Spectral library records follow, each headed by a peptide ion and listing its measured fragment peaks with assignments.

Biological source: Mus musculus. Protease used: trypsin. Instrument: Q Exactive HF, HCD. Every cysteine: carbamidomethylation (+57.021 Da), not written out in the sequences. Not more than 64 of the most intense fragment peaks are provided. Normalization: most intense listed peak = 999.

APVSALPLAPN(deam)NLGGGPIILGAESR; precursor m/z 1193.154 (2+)
    120.080:52
    129.102:42
    138.054:33
    141.102:43 [a2+]
    169.097:142 [b2+]
    169.133:202 [int. PV-CO]
    175.118:104 [y1+]
    183.148:46 [int. LP-CO]
    197.128:141 [int. PV]
    211.144:138 [int. LP]
    222.456:55
    222.478:44
    250.153:32 [b3-H2O+]
    262.151:93 [y2+]
    266.148:94 [int. PVS-H2O]
    268.164:94 [b3+]
    272.159:46 [int. SAL]
    282.179:220 [int. ALP]
    284.160:182 [int. PVS]
    309.154:59
    325.186:48 [int. GGPI]
    327.201:36 [a4+]
    337.185:148 [b4-H2O+]
    343.197:103
    353.215:76
    355.197:311 [b4+]
    391.195:31 [y3+]
    397.243:31
    398.238:91 [a5+]
    408.220:239 [b5-H2O+]
    422.236:39
    426.231:391 [b5+]
    440.286:31
    468.280:314 [int. PVSAL]
    476.286:33
    494.291:103
    511.322:370 [a6+]
    519.249:130 [y5+]
    521.305:125 [b6-H2O+]
    539.314:455 [b6+]
    565.334:45 [int. PVSALP]
    632.333:142 [y6+]
    636.369:42 [b7+]
    707.405:53
    745.417:51 [y7+]
    749.454:100 [b8+]
    783.418:211 [y16++]
    820.494:162 [b9+]
    923.998:56 [y19++]
    955.551:42 [y9+]
    1012.558:40
    1126.612:140 [y12+]
    1239.694:50 [y13+]
    1353.745:491 [y14+]
    1468.780:160 [y15+]
    1469.764:54
    1548.807:53 [y16-NH3+]
    1565.821:999 [y16+]
    1636.843:127 [y17+]
    1750.961:34
    1829.932:45
    1846.425:46
    1846.997:758 [y19+]
    1960.093:41 [y20+]
Posterior probability: 0.95